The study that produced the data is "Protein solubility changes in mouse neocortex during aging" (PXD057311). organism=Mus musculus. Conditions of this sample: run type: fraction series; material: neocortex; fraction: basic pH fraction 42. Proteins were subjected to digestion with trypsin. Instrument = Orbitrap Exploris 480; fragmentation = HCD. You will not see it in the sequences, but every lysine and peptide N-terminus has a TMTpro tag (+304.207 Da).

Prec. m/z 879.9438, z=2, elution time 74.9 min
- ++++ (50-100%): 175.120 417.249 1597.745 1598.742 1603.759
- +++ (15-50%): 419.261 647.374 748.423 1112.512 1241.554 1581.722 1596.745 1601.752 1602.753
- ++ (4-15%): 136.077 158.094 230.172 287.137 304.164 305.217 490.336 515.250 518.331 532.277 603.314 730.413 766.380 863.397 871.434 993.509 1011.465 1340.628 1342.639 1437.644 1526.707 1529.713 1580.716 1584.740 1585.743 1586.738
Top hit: NVETMNYADIER [very high, 99%]
Modified residues: only the fixed ones | Calculated monoisotopic mass: 1757.8579 Da | Share of listed intensity explained: 51% | From protein: Dihydrolipoyllysine-residue succinyltransferase component of 2-oxoglutarate dehydrogenase complex, mitochondrial (Dlst, Q9D2G2) | Location: 335-346 | Species: Mus musculus | Precursor neutral mass: 1757.873 Da
Fragment ions:
y1 175.120
y2 304.164
y3 417.249
y4 532.277
y5 603.314
y6 766.380
y8 1011.465
y9 1112.512
y10 1241.554
y11 1340.628
b1 419.261
b2 518.331
b3 647.374
b4 748.423
b6 993.509
b9 1342.639
y1-NH3 158.094
y2-NH3 287.137
y4-NH3 515.250
y7-NH3 863.397
b4-H2O 730.413
a2 490.336
precursor-NH3^2 871.434
immonium Y 136.077
whole tag 305.217